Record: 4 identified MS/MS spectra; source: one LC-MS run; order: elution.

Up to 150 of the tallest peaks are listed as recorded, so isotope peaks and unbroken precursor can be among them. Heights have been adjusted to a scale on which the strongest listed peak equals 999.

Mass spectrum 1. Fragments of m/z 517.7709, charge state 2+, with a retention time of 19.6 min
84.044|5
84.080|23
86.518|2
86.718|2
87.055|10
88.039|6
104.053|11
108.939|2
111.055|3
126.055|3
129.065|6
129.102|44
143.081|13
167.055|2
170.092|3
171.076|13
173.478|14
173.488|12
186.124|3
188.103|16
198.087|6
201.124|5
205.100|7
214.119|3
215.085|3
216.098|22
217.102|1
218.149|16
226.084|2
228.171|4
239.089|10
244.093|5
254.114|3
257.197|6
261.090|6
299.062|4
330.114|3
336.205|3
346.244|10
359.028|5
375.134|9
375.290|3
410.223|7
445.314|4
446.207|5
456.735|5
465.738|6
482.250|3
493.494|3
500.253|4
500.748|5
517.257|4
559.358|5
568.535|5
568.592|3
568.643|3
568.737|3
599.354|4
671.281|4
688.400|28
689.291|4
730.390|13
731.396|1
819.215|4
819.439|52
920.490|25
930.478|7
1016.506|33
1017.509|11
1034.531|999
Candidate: NTMENVKKA
Probability correct: 0.90
Peak assignments:
ion	m/z
y2 +KA	218.15
y3 +K	346.24
y4 +V	445.31
y5 +N	559.36
y6 +E	688.40
y7 +M	819.44
y7++	410.22
y8 +T	920.49
b2 +NT	216.10
b6	689.29
y2-NH3	201.12
b2-H2O	198.09
b3-NH3	330.11
b6-H2O	671.28
a1	87.06
a2	188.10
prec	1034.53
immonium E-H2O	84.04
immonium K-NH3	84.08
immonium M	104.05
b2 13C	217.10

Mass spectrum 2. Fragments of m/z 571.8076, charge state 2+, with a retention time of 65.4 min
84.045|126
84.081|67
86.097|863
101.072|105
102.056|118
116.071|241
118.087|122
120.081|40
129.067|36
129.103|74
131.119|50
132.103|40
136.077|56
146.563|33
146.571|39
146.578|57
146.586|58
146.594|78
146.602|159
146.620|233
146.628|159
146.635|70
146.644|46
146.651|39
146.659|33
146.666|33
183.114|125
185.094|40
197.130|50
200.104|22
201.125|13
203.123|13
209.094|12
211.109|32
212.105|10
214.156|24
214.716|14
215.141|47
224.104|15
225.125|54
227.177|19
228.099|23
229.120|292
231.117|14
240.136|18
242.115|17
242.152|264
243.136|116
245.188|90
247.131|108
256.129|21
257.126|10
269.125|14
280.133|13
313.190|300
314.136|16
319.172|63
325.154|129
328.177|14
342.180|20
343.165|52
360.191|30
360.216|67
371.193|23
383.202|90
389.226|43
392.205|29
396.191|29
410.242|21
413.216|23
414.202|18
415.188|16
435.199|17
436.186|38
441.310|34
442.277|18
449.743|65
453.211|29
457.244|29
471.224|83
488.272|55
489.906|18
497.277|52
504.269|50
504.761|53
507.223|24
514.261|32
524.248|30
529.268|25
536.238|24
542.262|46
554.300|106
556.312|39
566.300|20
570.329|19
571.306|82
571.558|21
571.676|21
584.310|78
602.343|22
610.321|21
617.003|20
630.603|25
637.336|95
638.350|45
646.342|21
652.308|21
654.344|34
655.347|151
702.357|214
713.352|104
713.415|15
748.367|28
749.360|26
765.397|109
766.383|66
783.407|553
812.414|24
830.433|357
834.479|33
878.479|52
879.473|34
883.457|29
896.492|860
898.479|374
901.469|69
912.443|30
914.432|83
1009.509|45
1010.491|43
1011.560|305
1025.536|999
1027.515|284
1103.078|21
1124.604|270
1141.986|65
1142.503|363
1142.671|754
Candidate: IQAPSGTQLEV
Probability correct: 0.99
Peak assignments:
ion	m/z
y1 +V	118.09
y2 +E	247.13
y3 +L	360.22
y4 +Q	488.27
y6 +GT	646.34
y8 +PS	830.43
y9 +A	901.47
b2 +IQ	242.15
b3 +A	313.19
b4 +P	410.24
b5 +S	497.28
b6 +G	554.30
b7 +T	655.35
b8 +Q	783.41
b9 +L	896.49
b10 +E	1025.54
y2-H2O	229.12
y9-H2O	883.46
b2-NH3	225.13
b7-H2O	637.34
b8-H2O	765.40
b8-NH3	766.38
b9-H2O	878.48
a2	214.16
internal PS	185.09
internal QA	200.10
internal LE-CO	215.14
internal PSG-H2O	224.10
internal PSG	242.12
internal LE	243.14
internal APS	256.13
internal PSGT	343.17
internal QLE	371.19
internal PSGTQ	471.22
internal PSGTQL	584.31
immonium E-H2O	84.05
immonium L/I	86.10
immonium Q	101.07
immonium E	102.06
Another precursor seems to contribute: KM(+15.99)LPSEPVLL, 2+, precursor 571.83. Ions: y1 132.10, y2 245.19, b3 389.23, y4 441.31, b6 702.36, b8 898.48, b9 1011.56

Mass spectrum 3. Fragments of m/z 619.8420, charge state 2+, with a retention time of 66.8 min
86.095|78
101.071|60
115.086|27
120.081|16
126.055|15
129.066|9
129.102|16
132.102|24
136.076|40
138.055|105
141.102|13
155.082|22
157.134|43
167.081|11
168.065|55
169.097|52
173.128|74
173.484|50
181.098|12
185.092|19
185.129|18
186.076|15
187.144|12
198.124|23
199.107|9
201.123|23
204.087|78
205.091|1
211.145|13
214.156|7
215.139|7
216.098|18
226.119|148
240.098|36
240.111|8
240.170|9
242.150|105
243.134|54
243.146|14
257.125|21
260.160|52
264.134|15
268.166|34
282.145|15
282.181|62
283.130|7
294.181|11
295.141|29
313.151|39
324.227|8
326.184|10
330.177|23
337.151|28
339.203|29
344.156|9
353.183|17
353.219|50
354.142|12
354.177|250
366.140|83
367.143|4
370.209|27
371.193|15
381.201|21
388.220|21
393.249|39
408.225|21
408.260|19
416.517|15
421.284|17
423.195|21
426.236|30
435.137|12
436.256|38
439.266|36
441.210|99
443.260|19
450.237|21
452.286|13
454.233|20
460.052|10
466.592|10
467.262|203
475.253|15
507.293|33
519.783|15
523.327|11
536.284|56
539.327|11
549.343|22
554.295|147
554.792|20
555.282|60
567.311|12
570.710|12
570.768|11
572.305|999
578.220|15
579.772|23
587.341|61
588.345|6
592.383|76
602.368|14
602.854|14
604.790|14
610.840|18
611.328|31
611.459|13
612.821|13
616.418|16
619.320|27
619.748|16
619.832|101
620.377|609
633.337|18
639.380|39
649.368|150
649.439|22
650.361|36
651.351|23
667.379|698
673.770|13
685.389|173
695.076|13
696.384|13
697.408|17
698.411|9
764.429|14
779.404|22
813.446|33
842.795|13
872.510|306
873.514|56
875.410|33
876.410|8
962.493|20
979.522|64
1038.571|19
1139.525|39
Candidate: SLPQQLPSQQL
Probability correct: 0.99
Peak assignments:
ion	m/z
y1 +L	132.10
y2 +Q	260.16
y3 +Q	388.22
y4 +S	475.25
y5 +P	572.31
y6 +L	685.39
y7 +Q	813.45
b2 +SL	201.12
b4 +PQ	426.24
b5 +Q	554.30
b6 +L	667.38
b7 +P	764.43
b9 +SQ	979.52
y2-H2O	242.15
y2-NH3	243.13
y3-H2O	370.21
y3-NH3	371.19
y5-NH3	555.28
b4-H2O	408.23
b5-H2O	536.28
b6-H2O	649.37
b9-NH3	962.49
a2	173.13
a6	639.38
prec-H2O++	610.84
prec-NH3++	611.33
internal PS-H2O	167.08
internal PS	185.09
internal PQ-CO	198.12
internal LP	211.15
internal SQ	216.10
internal PQ	226.12
internal QQ	257.13
internal PSQ-H2O	295.14
internal PSQ	313.15
internal LPQ	339.20
internal SQQ	344.16
internal PQQ	354.18
internal PSQQ	441.21
internal LPQQ	467.26
internal PQQLPS	651.35
immonium L/I	86.10
immonium Q	101.07

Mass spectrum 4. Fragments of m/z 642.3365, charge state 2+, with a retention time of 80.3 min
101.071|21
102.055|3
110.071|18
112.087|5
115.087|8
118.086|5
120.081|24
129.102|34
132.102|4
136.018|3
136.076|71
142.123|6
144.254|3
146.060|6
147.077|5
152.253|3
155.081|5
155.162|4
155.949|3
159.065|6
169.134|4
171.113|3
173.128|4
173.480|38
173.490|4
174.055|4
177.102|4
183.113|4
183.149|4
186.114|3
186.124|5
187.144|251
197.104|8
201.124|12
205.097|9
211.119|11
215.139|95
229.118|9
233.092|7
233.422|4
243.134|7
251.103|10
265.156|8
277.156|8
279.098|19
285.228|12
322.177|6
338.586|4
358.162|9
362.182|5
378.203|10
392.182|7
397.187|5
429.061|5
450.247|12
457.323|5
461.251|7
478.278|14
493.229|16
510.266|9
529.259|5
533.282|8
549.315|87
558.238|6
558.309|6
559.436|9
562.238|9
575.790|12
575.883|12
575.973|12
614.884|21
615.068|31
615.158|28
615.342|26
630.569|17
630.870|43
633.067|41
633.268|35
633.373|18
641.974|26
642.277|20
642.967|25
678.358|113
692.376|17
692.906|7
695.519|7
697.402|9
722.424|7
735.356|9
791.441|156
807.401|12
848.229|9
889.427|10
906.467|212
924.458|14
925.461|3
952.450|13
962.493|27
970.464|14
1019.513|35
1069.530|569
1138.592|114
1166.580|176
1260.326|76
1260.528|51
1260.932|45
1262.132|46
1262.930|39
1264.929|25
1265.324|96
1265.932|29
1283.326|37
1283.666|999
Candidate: TLYDLEARGFV
Probability correct: 0.99
Peak assignments:
ion	m/z
y1 +V	118.09
y2 +F	265.16
y3 +G	322.18
y4 +R	478.28
y5 +A	549.32
y6 +E	678.36
y7 +L	791.44
y8 +D	906.47
y9 +Y	1069.53
b2 +TL	215.14
b3 +Y	378.20
b4 +D	493.23
b6 +LE	735.36
b8 +AR	962.49
b9 +G	1019.51
b9++	510.27
b10 +F	1166.58
y4-NH3	461.25
a2	187.14
a10	1138.59
prec	1283.67
internal GF-CO	177.10
internal DL-CO	201.12
internal GF	205.10
internal DL	229.12
internal LE	243.13
internal YD-CO	251.10
internal LY	277.16
internal YD	279.10
internal DLE	358.16
internal LYD	392.18
immonium E	102.06
immonium R-NH3	112.09
immonium F	120.08
immonium Y	136.08

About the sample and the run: The sample was taken from Homo sapiens. Conditions of this sample: run type: fraction series; strain: SK-N-MC expressing HLA-A*02:01; material: cells; health: Ewing sarcoma; treatment: untreated; extract: HLA class I peptides (bb7.2 immunoprecipitation); fraction: 7. Protease treatment was omitted before the peptides were measured. Analysis was carried out on Orbitrap Fusion.